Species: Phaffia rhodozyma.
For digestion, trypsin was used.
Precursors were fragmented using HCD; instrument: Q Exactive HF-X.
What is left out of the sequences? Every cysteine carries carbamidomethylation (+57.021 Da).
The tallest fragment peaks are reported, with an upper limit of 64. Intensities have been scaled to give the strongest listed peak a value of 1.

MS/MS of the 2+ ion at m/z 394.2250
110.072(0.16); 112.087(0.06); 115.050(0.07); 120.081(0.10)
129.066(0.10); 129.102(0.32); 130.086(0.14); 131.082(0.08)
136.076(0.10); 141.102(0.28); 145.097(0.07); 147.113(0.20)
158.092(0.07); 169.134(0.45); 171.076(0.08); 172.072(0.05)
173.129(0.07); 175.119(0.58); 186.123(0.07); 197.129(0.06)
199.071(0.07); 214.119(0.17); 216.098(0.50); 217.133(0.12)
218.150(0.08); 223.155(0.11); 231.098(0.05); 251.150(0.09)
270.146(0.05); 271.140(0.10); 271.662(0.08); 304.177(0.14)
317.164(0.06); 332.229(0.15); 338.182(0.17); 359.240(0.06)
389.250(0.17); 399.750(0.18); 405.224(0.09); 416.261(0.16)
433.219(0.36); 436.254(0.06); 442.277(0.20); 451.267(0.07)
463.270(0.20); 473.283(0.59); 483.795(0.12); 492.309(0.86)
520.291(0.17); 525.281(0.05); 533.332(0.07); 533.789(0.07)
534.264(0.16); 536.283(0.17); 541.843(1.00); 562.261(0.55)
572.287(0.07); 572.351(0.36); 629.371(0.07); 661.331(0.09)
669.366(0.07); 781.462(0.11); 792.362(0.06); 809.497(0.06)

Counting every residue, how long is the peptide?
8 residues in total.

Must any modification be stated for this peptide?
No.

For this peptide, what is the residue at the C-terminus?
R = arginine.

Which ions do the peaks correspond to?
{"175.119": "y1+ +R", "359.240": "y3+ +AL", "416.261": "y4+ +G", "473.283": "y5+ +G", "572.351": "y6+ +V", "216.098": "b2+ +TN", "158.092": "y1-NH3+", "669.366": "y7-NH3+", "199.071": "b2-NH3+", "214.119": "int(VGG)", "271.140": "int(NVG)", "112.087": "immonium R-NH3"}

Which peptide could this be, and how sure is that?
TNVGGALR
Certainty: 0.99

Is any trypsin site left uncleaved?
No missed cleavages.

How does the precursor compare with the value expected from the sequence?
Referenced to the computed m/z of 394.2247, the error is +0.8 ppm.

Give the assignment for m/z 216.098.
Assignment for m/z 216.098: b2+, i.e. the first 2 residues (TN), charge 1+.